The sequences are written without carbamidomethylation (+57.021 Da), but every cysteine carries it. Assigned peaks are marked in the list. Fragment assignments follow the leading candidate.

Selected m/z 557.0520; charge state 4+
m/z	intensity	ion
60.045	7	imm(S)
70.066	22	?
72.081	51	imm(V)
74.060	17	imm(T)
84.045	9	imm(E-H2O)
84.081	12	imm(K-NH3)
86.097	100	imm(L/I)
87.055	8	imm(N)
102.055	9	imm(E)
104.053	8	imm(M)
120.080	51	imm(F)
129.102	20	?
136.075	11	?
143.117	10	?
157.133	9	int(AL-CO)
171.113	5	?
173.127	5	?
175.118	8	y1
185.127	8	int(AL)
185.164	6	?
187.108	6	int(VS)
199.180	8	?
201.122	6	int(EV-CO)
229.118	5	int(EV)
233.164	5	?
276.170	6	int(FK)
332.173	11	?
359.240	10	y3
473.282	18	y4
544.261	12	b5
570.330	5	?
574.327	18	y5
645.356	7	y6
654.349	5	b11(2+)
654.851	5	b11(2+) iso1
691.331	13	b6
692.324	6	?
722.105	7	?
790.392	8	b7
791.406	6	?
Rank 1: MRGQAFVIFKEVSSATNALR
Confidence in the match: moderate
Neutral mass: 2224.179 Da

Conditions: Sample from Homo sapiens. Experimental condition: strain: U2OS; material: cells; method: SILAC labelling, Q Exactive. Digestion: trypsin. Fragmented by HCD.